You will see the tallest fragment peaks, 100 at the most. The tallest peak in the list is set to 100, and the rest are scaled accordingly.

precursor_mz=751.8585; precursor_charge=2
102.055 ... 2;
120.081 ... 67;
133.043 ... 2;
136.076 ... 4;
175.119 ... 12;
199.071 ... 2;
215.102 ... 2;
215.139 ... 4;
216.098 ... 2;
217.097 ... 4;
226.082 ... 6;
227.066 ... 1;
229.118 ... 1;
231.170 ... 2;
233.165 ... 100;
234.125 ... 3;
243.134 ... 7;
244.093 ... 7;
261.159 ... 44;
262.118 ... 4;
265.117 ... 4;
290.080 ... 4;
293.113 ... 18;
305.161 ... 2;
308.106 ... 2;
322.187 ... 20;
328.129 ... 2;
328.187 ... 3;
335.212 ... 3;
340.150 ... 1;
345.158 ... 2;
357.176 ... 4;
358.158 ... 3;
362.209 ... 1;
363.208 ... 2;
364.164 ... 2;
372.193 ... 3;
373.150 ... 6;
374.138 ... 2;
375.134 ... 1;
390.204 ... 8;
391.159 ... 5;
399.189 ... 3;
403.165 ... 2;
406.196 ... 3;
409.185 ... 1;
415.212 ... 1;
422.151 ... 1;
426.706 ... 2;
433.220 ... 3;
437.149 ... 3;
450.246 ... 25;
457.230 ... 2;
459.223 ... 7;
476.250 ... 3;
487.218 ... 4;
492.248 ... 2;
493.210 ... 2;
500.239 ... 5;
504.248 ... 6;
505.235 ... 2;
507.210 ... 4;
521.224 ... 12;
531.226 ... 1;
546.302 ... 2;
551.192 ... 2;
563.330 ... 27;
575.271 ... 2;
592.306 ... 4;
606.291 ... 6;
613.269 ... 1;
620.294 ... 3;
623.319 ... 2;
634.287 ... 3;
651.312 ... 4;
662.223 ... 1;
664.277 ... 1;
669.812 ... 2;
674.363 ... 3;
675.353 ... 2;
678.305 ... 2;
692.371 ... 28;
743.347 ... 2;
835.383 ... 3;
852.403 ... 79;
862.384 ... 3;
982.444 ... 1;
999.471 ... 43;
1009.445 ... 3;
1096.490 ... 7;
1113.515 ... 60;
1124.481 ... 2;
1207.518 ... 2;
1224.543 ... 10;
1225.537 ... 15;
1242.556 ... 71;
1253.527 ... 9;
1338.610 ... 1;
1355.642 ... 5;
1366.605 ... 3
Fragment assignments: 175.119 -> y1; 322.187 -> y2; 450.246 -> y3; 563.330 -> y4; 692.371 -> y5; 852.403 -> y6; 426.706 -> y6++; 999.471 -> y7; 500.239 -> y7++; 1113.515 -> y8; 1242.556 -> y9; 1355.642 -> y10; 261.159 -> b2; 390.204 -> b3; 504.248 -> b4; 651.312 -> b5; 305.161 -> y2-NH3; 433.220 -> y3-NH3; 546.302 -> y4-NH3; 674.363 -> y5-H2O; 835.383 -> y6-NH3; 982.444 -> y7-NH3; 1096.490 -> y8-NH3; 1224.543 -> y9-H2O; 1225.537 -> y9-NH3; 613.269 -> y9-NH3++; 1338.610 -> y10-NH3; 669.812 -> y10-NH3++; 372.193 -> b3-H2O; 487.218 -> b4-NH3; 634.287 -> b5-NH3; 233.165 -> a2; 362.209 -> a3; 476.250 -> a4; 623.319 -> a5; 743.347 -> precursor-NH3++; 215.139 -> internal LE-CO; 216.098 -> internal EN-CO; 226.082 -> internal EN-H2O; 234.125 -> internal NF-CO; 243.134 -> internal LE; 244.093 -> internal EN; 262.118 -> internal NF; 290.080 -> internal C(+57.02)E; 308.106 -> internal FC(+57.02); 357.176 -> internal LEN; 373.150 -> internal ENF-H2O; 391.159 -> internal ENF; 403.165 -> internal C(+57.02)EL; 422.151 -> internal NFC(+57.02); 437.149 -> internal FC(+57.02)E; 531.226 -> internal C(+57.02)ELQ; 551.192 -> internal ENFC(+57.02); 102.055 -> immonium E; 120.081 -> immonium F; 133.043 -> immonium C(cam)
Best candidate: FLENFC(+57.02)ELQFR
Conf.: almost certain, 99%
PTMs: carbamidomethylation on C6; Precursor mass error: +0.0 ppm; Cleavages seen: 10 of 10; Order not fixed by the main ion series: none

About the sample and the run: Conditions of this sample: run type: standard. Acquired with HCD fragmentation. The peptides are synthetic standards.